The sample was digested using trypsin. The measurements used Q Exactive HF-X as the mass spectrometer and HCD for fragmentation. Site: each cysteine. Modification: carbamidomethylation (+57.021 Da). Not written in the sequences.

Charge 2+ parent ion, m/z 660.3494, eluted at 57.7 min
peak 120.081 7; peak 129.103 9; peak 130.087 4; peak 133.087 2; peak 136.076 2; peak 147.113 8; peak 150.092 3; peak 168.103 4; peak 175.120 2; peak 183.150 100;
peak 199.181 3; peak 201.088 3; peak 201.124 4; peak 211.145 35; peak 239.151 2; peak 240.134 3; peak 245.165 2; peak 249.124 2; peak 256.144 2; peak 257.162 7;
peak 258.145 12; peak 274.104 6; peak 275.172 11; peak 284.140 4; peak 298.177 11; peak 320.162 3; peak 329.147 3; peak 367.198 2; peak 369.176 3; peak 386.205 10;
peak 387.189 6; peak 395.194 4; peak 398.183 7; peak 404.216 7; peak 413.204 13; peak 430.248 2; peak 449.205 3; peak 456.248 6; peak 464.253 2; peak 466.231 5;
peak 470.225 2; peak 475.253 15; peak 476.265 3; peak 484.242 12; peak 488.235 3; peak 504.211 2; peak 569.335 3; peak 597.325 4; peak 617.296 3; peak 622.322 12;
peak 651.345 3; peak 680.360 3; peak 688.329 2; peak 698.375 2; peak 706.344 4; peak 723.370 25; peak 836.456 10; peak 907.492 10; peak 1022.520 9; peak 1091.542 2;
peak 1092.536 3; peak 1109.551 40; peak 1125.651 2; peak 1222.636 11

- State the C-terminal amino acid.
  K, that is, lysine.

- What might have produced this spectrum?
  - PLSDAITFAEQK, probability 99%

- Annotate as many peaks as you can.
  F immonium = 120.081, y1-H2O = 129.103, y1-NH3 = 130.087, y1 = 147.113, a2 = 183.150, internal-AE = 201.088, internal-LS = 201.124, b2 = 211.145, internal-TF = 249.124, y2-H2O = 257.162, y2-NH3 = 258.145, internal-SDA = 274.104, y2 = 275.172, b3 = 298.177, internal-TFA = 320.162, internal-AEQ = 329.147, y3-H2O = 386.205, y3-NH3 = 387.189, b4-H2O = 395.194, y3 = 404.216, b4 = 413.204, internal-TFAE = 449.205, a5 = 456.248, b5-H2O = 466.231, y4 = 475.253, b5 = 484.242, a6 = 569.335, b6 = 597.325, y5 = 622.322, prec-H2O++ = 651.345, b7-H2O = 680.360, b7 = 698.375, y6-NH3 = 706.344, y6 = 723.370, y7 = 836.456, y8 = 907.492, y9 = 1022.520, y10-H2O = 1091.542, y10-H2O isotope = 1092.536, y10 = 1109.551, y11 = 1222.636

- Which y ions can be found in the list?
  y1, y2, y3, y4, y5, y6, y7, y8, y9, y10 and y11.

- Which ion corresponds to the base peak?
  Ion: a2. m/z: 183.150. Corresponds to the first 2 residues (PL), charge 1+, minus CO.

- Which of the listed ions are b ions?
  b2, b3, b4, b5, b6 and b7.

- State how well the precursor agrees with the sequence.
  Theory gives m/z 660.3457; the error is then +5.6 ppm.